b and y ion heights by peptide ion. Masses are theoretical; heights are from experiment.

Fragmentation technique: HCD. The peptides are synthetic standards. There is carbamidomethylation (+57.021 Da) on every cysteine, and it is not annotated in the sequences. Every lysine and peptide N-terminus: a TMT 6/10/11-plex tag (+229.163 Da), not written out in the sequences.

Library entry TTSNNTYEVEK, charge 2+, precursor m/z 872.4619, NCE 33
376.2757 999 "y1"
896.4927 629 "y5"
1140.5371 589 "b8"
1368.6481 539 "b10"
604.3867 480 "y3"
505.3183 440 "y2"
747.3834 340 "b5"
733.4293 320 "y4"
1239.6055 320 "b9"
331.2179 290 "b1"
519.2976 290 "b3"
432.2656 180 "b2"
1312.6582 170 "y9"
997.5403 160 "y6"
1011.4944 120 "b7"
633.3405 110 "b4"
1413.7059 110 "y10"

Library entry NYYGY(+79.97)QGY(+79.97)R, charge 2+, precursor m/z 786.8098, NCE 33
175.1190 999 "y1"
344.2131 869 "b1"
507.2765 709 "b2"
903.2798 549 "y6"
670.3398 480 "b3"
418.1486 350 "y2"
1066.3431 350 "y7"
970.3909 300 "b5"
727.3613 270 "b4"
475.1701 260 "y3"
1229.4065 260 "y8"
1098.4495 250 "b6"
1398.5006 230 "b8"
1155.4709 220 "b7"

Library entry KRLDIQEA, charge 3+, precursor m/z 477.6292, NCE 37
486.3238 999 "b4(2+)"
606.8951 393 "b6(2+)"
542.8658 287 "b5(2+)"
671.4164 76 "b7(2+)"
372.2682 45 "b2(2+)"
219.0975 15 "y2"
428.8103 15 "b3(2+)"